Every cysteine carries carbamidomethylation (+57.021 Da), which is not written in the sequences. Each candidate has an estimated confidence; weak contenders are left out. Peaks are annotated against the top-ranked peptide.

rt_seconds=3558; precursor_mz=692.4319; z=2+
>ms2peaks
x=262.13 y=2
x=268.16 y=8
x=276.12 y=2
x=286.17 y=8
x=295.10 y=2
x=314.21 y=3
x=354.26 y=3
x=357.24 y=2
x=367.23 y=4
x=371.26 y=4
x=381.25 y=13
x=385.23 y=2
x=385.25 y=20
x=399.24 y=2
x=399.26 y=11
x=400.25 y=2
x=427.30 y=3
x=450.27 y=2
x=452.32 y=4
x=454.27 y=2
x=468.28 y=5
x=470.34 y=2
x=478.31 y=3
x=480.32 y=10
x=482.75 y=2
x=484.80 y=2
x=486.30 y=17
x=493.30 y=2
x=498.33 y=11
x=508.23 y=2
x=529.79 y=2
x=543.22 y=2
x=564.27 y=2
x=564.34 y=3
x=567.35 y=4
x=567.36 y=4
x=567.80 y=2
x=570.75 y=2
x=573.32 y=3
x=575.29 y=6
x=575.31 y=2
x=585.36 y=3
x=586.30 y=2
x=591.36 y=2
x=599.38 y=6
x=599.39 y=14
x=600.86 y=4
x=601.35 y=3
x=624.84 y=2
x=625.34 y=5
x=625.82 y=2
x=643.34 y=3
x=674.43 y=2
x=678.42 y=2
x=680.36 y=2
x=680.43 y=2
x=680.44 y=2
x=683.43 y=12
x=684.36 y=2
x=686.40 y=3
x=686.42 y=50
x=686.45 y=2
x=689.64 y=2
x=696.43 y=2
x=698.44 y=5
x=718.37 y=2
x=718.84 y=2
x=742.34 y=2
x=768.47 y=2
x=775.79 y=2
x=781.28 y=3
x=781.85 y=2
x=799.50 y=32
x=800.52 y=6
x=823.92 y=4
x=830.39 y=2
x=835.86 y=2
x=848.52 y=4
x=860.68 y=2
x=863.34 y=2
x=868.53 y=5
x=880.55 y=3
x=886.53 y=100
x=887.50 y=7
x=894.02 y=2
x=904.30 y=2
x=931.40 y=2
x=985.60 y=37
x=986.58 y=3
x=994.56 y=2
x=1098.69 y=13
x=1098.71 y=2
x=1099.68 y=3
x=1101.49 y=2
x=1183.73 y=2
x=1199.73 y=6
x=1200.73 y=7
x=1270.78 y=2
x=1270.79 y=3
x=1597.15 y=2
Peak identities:
385.25,y3
486.30,y4
599.39,y5
686.42,y6
799.50,y7
400.25,y7++
886.53,y8
985.60,y9
493.30,y9++
1098.69,y10
1199.73,y11
1270.78,y12
286.17,b3
399.26,b4
498.33,b5
585.36,b6
698.44,b7
868.53,y8-H2O
591.36,y11-H2O++
268.16,b3-H2O
381.25,b4-H2O
480.32,b5-H2O
567.35,b6-H2O
680.43,b7-H2O
880.55,b9-H2O
371.26,a4
683.43,precursor-H2O++
314.21,internal TLV
1200.73,y11 isotope
What it could be:
#1 IATLVSLSLTPLR	confident
Formula: C63H114N16O18
Calculated monoisotopic mass: 1382.8497 Da
Backbone bonds with an ion: 10 of 12
Source protein: L-erythro-3,5-diaminohexanoate dehydrogenase N-terminal domain-containing protein (NEF87_002591, A0ABY6HUP6)
Protein positions: 114-126
Organism: Candidatus Lokiarchaeum
Order not fixed by the main ion series: P11-R13

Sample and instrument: The material is from Candidatus Lokiarchaeum ossiferum. Sample conditions: material: formaldehyde-crosslinked cell lysate; treatment: anti-Lokiactin antibody pull-down; extract: immunoprecipitation, on-bead digest. Proteins were digested with trypsin. Recorded on timsTOF HT.